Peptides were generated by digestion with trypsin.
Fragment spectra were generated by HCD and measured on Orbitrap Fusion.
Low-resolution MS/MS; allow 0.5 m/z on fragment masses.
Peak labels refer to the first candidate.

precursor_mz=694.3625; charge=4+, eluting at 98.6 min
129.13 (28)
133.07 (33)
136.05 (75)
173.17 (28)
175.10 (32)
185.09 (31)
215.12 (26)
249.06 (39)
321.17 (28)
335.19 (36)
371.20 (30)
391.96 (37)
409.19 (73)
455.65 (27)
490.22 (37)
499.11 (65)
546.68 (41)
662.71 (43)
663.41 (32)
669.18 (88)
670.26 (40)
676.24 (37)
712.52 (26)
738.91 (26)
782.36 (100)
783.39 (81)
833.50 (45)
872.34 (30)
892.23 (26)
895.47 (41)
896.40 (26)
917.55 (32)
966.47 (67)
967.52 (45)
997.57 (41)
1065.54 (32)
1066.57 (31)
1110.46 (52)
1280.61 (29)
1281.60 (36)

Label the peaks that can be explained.
y3 +SHK (371.20), y7 (895.47), y8 +A (966.47), y9 +V (1065.54), y11 +SQ (1280.61), y12^2 +A (676.24), b3 +RHD (409.19), b5 +PY (669.18), b5^2 (335.19), b7^2 +IQ (455.65), b9 +SI (1110.46), b12^2 +VDV (712.52), b13-H2O^2 (738.91), a1 (129.13), b6^2 or y6^2 (391.96), b13^3 or b8^2 (499.11), y6 or b6 (782.36), immonium Y (136.05), b5 13C (670.26), y7 13C (896.40), y8 13C (967.52)

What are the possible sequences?
1) RHDPYIQSIVDVASQVALYTFSHK (near certain, 99%)